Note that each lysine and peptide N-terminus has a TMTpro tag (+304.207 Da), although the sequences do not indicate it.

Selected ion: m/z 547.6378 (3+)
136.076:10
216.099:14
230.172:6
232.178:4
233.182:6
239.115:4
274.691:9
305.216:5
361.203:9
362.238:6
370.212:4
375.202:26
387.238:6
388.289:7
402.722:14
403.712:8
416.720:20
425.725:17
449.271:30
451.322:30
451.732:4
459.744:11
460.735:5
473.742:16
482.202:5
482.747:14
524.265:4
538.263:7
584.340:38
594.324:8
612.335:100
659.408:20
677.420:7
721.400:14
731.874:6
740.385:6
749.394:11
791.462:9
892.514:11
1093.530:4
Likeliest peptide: GSYHTNEPK (0.99)
Formula: C60[13C]14H115N15[15N]4O22; Precursor error: +6.1 ppm; Share of listed intensity explained: 81%; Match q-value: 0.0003; Protein: Contactin-associated protein 1 (Cntnap1, O54991); Location: 1314-1322; Taxon: Mus musculus; Order not fixed by the main ion series: none
Peak annotations:
136.076,Y immonium
216.099,int TN
239.115,int HT
274.691,y(2)^2+
305.216,cleaved tag
362.238,b(1)
375.202,b(4)^2+
416.720,b(5)-H2O^2+
425.725,b(5)^2+
449.271,b(2)
451.322,y(1)
473.742,b(6)-H2O^2+
482.202,int HTNE
482.747,b(6)^2+
538.263,b(7)-H2O^2+
584.340,a(3)
594.324,b(3)-H2O
612.335,b(3)
659.408,y(3)-H2O
677.420,y(3)
721.400,a(4)
749.394,b(4)
791.462,y(4)
892.514,y(5)
1093.530,b(7)

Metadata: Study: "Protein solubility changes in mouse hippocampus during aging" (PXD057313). The sample was sourced from Mus musculus. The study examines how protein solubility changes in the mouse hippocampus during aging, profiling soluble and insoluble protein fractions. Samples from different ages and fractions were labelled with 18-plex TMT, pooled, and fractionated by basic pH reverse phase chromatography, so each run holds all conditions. Conditions of this sample: run type: fraction series; material: hippocampus; fraction: 40. Digest: trypsin. Instrument = Orbitrap Exploris 480; fragmentation = HCD.